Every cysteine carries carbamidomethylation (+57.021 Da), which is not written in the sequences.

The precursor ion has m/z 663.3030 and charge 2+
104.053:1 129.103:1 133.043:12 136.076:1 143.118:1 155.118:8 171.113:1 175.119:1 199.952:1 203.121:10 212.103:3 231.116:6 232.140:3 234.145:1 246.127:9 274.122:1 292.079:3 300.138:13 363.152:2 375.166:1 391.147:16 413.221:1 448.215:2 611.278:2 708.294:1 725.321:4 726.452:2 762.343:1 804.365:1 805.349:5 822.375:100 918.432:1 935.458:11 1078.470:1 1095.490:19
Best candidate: VMCIPNYSEGR
ID confidence: very strong
Alternative assignments: none
Formula: C55H88N16O18S2 | Mass error: +0.8 ppm | Backbone bonds with an ion: 8 of 10 | Protein: glutamate formimidoyltransferase (ftcD, A0A0B7GVZ6) | Position in protein: 4-14 | Measured neutral mass: 1324.591 Da | Order not fixed by the main ion series: V1-M2, S8-E9
Ion assignments: 104.053 immonium M, 133.043 immonium C(cam), 136.076 immonium Y, 175.119 y1, 203.121 a2, 212.103 int. PN, 231.116 b2, 232.140 y2, 246.127 int. CI-CO, 274.122 int. CI, 292.079 int. MC, 363.152 a3, 375.166 int. PNY, 391.147 b3, 448.215 y4, 611.278 y5, 708.294 y6-NH3, 725.321 y6, 804.365 y7-H2O, 805.349 y7-NH3, 822.375 y7, 918.432 y8-NH3, 935.458 y8, 1078.470 y9-NH3, 1095.490 y9

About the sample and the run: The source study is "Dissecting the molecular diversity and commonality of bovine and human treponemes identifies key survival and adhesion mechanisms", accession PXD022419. Sample details: organism: Treponema phagedenis; material: cell pellet. The digest was prepared with trypsin. Mass spectrometer: Q Exactive.